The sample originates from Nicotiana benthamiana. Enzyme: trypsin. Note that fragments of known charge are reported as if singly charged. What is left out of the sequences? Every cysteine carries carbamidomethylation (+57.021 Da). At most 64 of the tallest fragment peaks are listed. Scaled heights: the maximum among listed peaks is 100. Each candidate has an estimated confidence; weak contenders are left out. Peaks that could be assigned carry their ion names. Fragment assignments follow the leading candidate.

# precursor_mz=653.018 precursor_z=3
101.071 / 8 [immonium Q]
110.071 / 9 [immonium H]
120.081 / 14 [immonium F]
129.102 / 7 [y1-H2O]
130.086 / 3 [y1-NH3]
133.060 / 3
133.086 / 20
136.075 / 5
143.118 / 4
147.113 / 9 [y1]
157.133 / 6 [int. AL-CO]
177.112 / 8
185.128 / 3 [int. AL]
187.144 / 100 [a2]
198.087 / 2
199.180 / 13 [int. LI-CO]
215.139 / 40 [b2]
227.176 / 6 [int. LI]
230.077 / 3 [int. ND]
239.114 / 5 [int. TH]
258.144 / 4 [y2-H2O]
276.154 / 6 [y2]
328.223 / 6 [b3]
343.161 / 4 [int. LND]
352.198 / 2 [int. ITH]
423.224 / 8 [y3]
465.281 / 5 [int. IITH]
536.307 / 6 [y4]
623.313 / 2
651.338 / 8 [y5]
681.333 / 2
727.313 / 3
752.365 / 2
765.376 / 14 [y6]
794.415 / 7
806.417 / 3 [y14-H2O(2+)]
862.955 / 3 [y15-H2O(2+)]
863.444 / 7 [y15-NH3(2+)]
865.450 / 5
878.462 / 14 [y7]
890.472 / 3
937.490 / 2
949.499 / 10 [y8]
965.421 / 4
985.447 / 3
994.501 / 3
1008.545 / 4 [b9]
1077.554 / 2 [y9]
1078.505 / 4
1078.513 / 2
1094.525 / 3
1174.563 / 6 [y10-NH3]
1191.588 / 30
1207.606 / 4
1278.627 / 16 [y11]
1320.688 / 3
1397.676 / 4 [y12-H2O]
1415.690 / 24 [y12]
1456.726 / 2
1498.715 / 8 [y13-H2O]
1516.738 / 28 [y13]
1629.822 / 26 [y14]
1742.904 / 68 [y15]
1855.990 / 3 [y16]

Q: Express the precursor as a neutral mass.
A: It comes to 1956.032 Da, via (m/z − 1.00728) × 3.

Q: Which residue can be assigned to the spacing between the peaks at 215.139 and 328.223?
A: Between the peaks lies a gap of 113.084, matching leucine or isoleucine (L/I), for which the residue mass is 113.084.

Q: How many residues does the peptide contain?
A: 17 residues long.

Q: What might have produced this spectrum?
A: {"TLIITHSNQALNDLFEK": "99%"}

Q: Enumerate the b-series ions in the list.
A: b2, b3 and b9.

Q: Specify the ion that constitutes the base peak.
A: The peak at m/z 187.144 belongs to a2, i.e. the first 2 residues (TL), charge 1+, minus CO.